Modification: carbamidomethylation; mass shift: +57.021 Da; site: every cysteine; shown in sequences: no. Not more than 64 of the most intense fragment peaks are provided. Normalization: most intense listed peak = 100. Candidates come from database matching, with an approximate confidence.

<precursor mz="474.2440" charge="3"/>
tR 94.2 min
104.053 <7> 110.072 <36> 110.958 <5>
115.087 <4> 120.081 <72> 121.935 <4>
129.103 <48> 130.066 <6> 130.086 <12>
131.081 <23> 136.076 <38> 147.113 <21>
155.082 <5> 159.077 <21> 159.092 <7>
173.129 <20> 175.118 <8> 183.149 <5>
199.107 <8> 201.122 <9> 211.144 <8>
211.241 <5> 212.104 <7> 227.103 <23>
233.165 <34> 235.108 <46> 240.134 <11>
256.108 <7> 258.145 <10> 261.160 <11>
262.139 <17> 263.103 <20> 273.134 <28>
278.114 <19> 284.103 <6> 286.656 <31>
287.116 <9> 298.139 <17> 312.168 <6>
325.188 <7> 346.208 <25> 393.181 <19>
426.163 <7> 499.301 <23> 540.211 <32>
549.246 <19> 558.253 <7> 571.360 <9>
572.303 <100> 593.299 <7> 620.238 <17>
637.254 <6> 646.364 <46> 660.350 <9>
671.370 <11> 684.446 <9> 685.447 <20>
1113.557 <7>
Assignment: DFYNPLVPEAQK
Assignment confidence: near certain
Formula: C66H97N15O20
Monoisotopic mass: 1419.7034 Da
Explained intensity: 56%
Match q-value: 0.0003
Organism: Mus musculus
Residues the ladder does not order: D1-F2, P8-E9, A10-Q11
Explained peaks:
104.053 <7> [?] 110.072 <36> [?] 110.958 <5> [?]
115.087 <4> [?] 120.081 <72> [immonium F] 121.935 <4> [?]
129.103 <48> [y1-H2O] 130.066 <6> [?] 130.086 <12> [y1-NH3]
131.081 <23> [?] 136.076 <38> [immonium Y] 147.113 <21> [y1]
155.082 <5> [?] 159.077 <21> [?] 159.092 <7> [?]
173.129 <20> [?] 175.118 <8> [?] 183.149 <5> [int. PL-CO]
199.107 <8> [int. PE-CO] 201.122 <9> [?] 211.144 <8> [int. PL]
211.241 <5> [?] 212.104 <7> [int. NP] 227.103 <23> [int. PE]
233.165 <34> [?] 235.108 <46> [a2] 240.134 <11> [?]
256.108 <7> [?] 258.145 <10> [y2-NH3] 261.160 <11> [?]
262.139 <17> [?] 263.103 <20> [b2] 273.134 <28> [?]
278.114 <19> [int. YN] 284.103 <6> [?] 286.656 <31> [y5^2+]
287.116 <9> [?] 298.139 <17> [int. PEA] 312.168 <6> [?]
325.188 <7> [int. NPL] 346.208 <25> [y3] 393.181 <19> [?]
426.163 <7> [b3] 499.301 <23> [?] 540.211 <32> [b4]
549.246 <19> [?] 558.253 <7> [?] 571.360 <9> [?]
572.303 <100> [y5] 593.299 <7> [?] 620.238 <17> [b5-NH3]
637.254 <6> [b5] 646.364 <46> [?] 660.350 <9> [?]
671.370 <11> [y6] 684.446 <9> [?] 685.447 <20> [?]
1113.557 <7> [?]

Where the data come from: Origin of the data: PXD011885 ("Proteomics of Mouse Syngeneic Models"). Organism of origin: Mus musculus. Sample details: strain: 4T1; tumor type: breast cancer; extract: membrane-enriched fraction. Protease: trypsin. Setup: Q Exactive, HCD.